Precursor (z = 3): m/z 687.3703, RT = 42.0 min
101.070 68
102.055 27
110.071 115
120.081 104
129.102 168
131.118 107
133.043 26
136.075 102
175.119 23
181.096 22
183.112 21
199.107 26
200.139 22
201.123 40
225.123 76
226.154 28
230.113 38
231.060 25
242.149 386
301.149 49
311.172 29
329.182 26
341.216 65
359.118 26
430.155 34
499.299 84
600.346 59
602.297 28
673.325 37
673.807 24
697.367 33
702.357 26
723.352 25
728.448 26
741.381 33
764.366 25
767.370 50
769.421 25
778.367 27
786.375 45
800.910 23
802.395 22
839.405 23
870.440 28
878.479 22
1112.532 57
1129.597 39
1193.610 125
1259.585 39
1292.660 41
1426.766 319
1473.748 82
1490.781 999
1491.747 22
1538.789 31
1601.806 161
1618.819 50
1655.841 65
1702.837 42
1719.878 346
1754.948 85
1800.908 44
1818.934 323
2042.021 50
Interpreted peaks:
499.30: y5
600.35: y6 +T
728.45: y7 +K
1193.61: y11
1292.66: y12 +V
697.37: y13++ +T
1490.78: y14 +P
1618.82: y15 +Q
1719.88: y16 +T
1818.93: y17 +V
242.15: b2 +LQ
341.22: b3 +V
1473.75: y14-NH3
1601.81: y15-NH3
800.91: y15-H2O++
1702.84: y16-NH3
1754.95: y17-CH4SO
1800.91: y17-H2O
225.12: b2-NH3
181.10: int(PT-H2O)
183.11: int(VT-H2O)
199.11: int(PT)
201.12: int(VT)
230.11: int(TQ)
311.17: int(QVT-H2O)
329.18: int(QVT)
101.07: immonium Q
120.08: immonium F
Interpretation: LQVTQPTVGM(+15.99)NFKTPRGAV (prob. 0.99)
PTMs: oxidation on M10
Chemical formula: C90H150N26O27S
Mass error: +0.3 ppm
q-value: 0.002
Organism: Mus musculus
Observed mass: 2059.089 Da
Order taken from the database: L1-Q2, G9-F12, P15-V19

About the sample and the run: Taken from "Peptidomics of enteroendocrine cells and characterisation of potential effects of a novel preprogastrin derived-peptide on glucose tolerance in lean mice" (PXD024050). Organism(s): Mus musculus. A protease was not used on the sample before the peptides were measured. MS used: Q Exactive.